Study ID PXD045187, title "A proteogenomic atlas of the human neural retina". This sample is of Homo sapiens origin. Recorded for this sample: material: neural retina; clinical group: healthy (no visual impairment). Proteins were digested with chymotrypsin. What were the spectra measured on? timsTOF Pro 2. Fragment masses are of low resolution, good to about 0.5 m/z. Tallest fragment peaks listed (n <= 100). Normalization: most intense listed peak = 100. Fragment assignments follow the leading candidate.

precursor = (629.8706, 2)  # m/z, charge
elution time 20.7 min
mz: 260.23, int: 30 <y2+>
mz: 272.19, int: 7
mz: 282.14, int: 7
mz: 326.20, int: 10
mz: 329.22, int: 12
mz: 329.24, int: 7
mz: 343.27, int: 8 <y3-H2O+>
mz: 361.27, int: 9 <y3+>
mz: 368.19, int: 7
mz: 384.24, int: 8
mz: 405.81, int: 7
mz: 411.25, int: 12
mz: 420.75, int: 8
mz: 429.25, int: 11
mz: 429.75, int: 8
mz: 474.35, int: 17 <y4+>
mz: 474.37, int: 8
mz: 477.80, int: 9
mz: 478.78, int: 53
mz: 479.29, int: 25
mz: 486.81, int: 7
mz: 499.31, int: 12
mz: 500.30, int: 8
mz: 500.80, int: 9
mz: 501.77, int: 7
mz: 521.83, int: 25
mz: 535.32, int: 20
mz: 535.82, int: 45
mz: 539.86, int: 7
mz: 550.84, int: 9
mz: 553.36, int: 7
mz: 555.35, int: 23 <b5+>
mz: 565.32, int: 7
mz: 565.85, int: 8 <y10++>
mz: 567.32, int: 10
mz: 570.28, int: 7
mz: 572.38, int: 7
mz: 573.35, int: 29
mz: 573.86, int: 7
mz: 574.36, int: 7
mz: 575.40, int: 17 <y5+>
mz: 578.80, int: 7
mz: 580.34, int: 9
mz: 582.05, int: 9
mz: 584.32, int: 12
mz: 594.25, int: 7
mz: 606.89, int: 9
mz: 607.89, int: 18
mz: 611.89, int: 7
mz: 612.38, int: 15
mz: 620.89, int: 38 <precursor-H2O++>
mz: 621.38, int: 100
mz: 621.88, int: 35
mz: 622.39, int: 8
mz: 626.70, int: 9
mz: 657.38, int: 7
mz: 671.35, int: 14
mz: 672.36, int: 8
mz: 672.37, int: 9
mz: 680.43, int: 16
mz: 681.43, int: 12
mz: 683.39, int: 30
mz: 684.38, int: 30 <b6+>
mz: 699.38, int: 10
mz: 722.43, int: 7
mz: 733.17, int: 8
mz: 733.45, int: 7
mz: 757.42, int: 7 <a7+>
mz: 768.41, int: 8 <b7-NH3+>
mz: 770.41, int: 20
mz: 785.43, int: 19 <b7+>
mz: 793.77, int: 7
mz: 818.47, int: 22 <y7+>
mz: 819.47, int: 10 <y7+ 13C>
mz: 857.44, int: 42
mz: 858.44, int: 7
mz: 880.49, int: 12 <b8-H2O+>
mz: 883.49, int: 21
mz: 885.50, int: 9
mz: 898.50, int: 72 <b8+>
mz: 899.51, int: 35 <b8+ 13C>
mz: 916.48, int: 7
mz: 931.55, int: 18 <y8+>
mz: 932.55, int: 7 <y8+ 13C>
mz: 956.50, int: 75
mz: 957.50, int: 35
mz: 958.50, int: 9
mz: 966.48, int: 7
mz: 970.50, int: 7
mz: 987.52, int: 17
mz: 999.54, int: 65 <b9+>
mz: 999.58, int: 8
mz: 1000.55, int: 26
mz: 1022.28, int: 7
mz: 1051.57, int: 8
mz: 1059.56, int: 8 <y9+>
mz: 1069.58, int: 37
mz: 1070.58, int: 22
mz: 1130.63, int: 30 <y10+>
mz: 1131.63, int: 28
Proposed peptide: KAQLNETLTKL [0.99]
Modified residues: none | Theoretical neutral mass: 1257.7293 Da | Mass error: -2.1 ppm | Explained intensity: 29% | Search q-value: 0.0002 | From protein: Kinectin (KTN1, Q86UP2) | Protein positions: 1259-1269 | Taxon: Homo sapiens | Order not shown by the fragments: K10-L11